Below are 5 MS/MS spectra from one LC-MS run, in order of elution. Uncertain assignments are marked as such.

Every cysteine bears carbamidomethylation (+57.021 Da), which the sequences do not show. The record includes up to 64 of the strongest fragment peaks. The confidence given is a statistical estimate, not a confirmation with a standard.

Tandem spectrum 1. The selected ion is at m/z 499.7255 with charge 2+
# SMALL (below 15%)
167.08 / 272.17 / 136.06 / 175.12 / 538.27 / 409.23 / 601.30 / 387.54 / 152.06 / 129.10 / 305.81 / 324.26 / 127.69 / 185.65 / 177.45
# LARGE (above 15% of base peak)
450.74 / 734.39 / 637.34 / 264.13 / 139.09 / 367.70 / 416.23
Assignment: S[Phospho]PPVEHPR
Confidence: 99%
Mass error: -1.8 ppm | Bonds covered: 7 of 7 | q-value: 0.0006 | Taxon: Homo sapiens
Fragment annotation: 167.08 is b(2)-H3PO4 | 175.12 is y(1) | 264.13 is b(3)-H3PO4 | 272.17 is y(2) | 367.70 is y(6)++ | 409.23 is y(3) | 416.23 is y(7)++ | 450.74 is precursor-H3PO4++ | 538.27 is y(4) | 637.34 is y(5) | 734.39 is y(6)

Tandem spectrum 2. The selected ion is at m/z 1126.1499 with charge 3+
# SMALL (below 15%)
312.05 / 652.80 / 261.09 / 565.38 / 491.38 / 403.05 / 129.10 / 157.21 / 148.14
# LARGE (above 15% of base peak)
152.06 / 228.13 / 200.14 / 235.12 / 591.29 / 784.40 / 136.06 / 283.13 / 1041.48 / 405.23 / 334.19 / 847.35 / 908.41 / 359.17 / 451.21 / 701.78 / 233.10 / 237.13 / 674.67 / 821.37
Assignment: NIMTQQKDS[Phospho]FEMEEVQSTEGEAPHVPATY
Confidence: 70%
Lower-ranked matches: NIMT[Phospho]QQKDSFEMEEVQSTEGEAPHVPATY (prob. 20%)
Taxon: Homo sapiens
Fragment annotation, assuming the first: 200.14 is a(2) | 228.13 is b(2) | 233.10 is int. MT | 235.12 is int. PH | 237.13 is int. HV | 261.09 is int. EM | 283.13 is y(2) | 334.19 is int. PHV | 359.17 is b(3) | 451.21 is y(4) | 652.80 is b(11)-H3PO4++ | 701.78 is b(11)++ | 784.40 is y(7) | 847.35 is b(14)-H3PO4++ | 1041.48 is y(10)

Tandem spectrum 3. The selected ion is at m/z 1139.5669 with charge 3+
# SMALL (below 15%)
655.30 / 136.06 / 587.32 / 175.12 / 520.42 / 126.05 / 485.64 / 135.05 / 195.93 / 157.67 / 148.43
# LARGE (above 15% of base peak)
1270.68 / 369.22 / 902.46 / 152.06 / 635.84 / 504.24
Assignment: KQDAET[Phospho]PPPPDPPAPETLLAPPPLPSTPDPPR picked at isotope +1
Confidence: 55%
Lower-ranked matches: other (prob. 45%)
Fragment annotation: 175.12 is y(1) | 369.22 is y(3) | 504.24 is int. PPPPD | 587.32 is y(11)++ | 635.84 is y(12)++ | 655.30 is b(6)-H3PO4 | 1270.68 is y(12)

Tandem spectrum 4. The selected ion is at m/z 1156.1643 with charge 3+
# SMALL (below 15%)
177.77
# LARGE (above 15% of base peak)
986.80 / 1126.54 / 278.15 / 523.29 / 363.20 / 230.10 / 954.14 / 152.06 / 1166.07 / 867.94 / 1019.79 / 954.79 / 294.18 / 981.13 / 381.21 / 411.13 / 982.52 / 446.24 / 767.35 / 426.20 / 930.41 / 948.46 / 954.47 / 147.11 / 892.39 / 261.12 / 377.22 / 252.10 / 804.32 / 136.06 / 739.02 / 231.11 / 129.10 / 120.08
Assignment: TQT[Phospho]PPVS[Phospho]PAPQPTEERLPSS[Phospho]PVYEDAASFK
Confidence: 35%
Lower-ranked matches: T[Phospho]QTPPVS[Phospho]PAPQPTEERLPSS[Phospho]PVYEDAASFK (prob. 15%); TQT[Phospho]PPVS[Phospho]PAPQPTEERLPS[Phospho]SPVYEDAASFK (prob. 5%); TQT[Phospho]PPVSPAPQPTEERLPS[Phospho]S[Phospho]PVYEDAASFK (prob. 5%); other (prob. 40%)
Fragment annotation, assuming the first: 120.08 is immonium F | 129.10 is y(1)-H2O | 147.11 is y(1) | 294.18 is y(2) | 363.20 is y(3)-H2O | 381.21 is y(3) | 411.13 is b(3) | 523.29 is y(5) | 767.35 is y(7) | 930.41 is y(8) | 1126.54 is y(10)

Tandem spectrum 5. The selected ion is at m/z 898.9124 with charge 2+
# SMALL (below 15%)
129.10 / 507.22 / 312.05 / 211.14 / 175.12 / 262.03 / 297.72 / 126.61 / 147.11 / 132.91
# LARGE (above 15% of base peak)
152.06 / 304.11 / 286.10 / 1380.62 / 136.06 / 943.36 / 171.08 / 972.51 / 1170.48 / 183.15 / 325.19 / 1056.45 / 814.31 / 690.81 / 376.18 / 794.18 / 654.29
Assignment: STDLPLNIECFMNDK
Confidence: 99%
Mass error: -1.0 ppm | Bonds covered: 10 of 14 | Taxon: Homo sapiens
Fragment annotation: 129.10 is y(1)-H2O | 147.11 is y(1) | 171.08 is b(2)-H2O | 183.15 is int. LP-CO | 211.14 is int. LP | 286.10 is b(3)-H2O | 304.11 is b(3) | 325.19 is int. PLN | 376.18 is y(3) | 507.22 is y(4) | 654.29 is y(5) | 690.81 is y(11)++ | 814.31 is y(6) | 943.36 is y(7) | 1056.45 is y(8) | 1170.48 is y(9) | 1380.62 is y(11)

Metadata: Sample: Homo sapiens. Conditions of this sample: material: cancer cell line. Proteins were cut into peptides with trypsin. The data come from Q Exactive Plus.